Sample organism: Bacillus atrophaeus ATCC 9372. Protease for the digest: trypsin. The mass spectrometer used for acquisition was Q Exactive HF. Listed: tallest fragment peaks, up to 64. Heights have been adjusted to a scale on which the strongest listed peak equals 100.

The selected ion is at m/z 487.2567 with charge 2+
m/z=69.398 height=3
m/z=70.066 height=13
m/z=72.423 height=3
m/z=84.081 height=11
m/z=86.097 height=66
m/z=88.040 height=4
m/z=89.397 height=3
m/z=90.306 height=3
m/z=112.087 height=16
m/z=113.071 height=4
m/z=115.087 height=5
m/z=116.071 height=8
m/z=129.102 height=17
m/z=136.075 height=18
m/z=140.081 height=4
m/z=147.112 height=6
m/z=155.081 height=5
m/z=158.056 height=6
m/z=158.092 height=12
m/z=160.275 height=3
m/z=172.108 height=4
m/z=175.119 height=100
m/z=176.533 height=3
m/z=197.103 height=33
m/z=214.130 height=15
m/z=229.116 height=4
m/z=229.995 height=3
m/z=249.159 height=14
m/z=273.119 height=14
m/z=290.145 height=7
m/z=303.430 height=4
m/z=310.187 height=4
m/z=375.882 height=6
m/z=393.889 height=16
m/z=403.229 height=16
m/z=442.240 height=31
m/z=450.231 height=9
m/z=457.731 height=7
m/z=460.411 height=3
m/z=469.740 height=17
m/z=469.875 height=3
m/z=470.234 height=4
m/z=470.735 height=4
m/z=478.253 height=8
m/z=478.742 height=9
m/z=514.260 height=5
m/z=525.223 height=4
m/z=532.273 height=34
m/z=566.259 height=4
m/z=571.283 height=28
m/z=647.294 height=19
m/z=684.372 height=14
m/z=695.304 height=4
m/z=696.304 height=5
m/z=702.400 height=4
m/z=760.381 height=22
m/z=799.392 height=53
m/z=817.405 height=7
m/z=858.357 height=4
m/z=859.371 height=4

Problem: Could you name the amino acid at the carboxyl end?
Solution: Arginine, symbol R.

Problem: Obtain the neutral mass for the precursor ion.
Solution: The neutral mass is 972.499 Da, from (m/z − 1.00728) × 2.

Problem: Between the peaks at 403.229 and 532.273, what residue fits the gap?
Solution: That is a gap of 129.044, so it matches glutamate (E) (residue mass 129.043).

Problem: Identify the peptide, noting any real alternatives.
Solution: GRLDEIDR (very high)

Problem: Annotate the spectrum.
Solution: y1 at 175.119, y2 at 290.145, y3 at 403.229, y4 at 532.273, y5 at 647.294, y6 at 760.381, b2 at 214.130, b4 at 442.240, b5 at 571.283, b6 at 684.372, b7 at 799.392, y1-NH3 at 158.092, y2-NH3 at 273.119, y4-H2O at 514.260, y7-NH3++ at 450.231, b2-NH3 at 197.103, b3-NH3 at 310.187, prec-H2O++ at 478.253, prec-NH3++ at 478.742, int(LD) at 229.116, L/I immonium at 86.097, D immonium at 88.040, R-NH3 immonium at 112.087